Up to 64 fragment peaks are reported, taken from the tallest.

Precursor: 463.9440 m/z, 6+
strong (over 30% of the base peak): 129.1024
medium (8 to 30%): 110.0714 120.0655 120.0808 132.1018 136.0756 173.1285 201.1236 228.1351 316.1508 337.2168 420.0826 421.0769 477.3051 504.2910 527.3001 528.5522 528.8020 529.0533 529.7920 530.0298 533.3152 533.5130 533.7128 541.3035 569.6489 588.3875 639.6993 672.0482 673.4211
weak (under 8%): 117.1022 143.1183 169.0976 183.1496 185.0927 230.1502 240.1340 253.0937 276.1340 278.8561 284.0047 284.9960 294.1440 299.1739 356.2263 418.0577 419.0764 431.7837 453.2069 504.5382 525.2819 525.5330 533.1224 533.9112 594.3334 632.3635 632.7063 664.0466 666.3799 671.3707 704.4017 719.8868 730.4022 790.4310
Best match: VQKALKPPPIKLYRETNEPVKTKT
Certainty: 0.90
Mods: none | Molecular formula: C127H216N34O35 | Monoisotopic mass: 2777.6167 Da | Explained intensity: 18% | Bond coverage: 9 of 23 | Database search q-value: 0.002 | Protein match: X-ray repair cross-complementing protein 6 (XRCC6, P12956) | Location: 277-300 | Observed mass: 2777.620 Da
Peaks accounted for:
136.08,immonium Y
672.05,y17+++
477.31,y4
639.70,y16+++
337.22,y6++
120.07,y1
673.42,y6
228.14,b2
569.65,y14+++
704.40,y18+++
230.15,y2-H2O
431.78,b8++
356.23,b3

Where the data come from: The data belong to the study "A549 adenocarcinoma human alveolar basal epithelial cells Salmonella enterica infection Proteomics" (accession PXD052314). Species listed for the study: Escherichia coli and Homo sapiens. The study asks whether proteasome-derived peptides act as antimicrobial defense peptides and how proteasome composition changes during bacterial infection. A549 lung epithelial cells were infected with Salmonella enterica for 1 or 4 hours in triplicate and analysed by whole-cell shotgun proteomics, peptidomics of proteasome-derived peptides (MAPP) and proteasome pull-down proteomics. Sample conditions: strain: A549; material: cells. The peptides under study were measured in the absence of a protease digestion step. Instrument: Orbitrap Exploris 480 (fragmentation by HCD).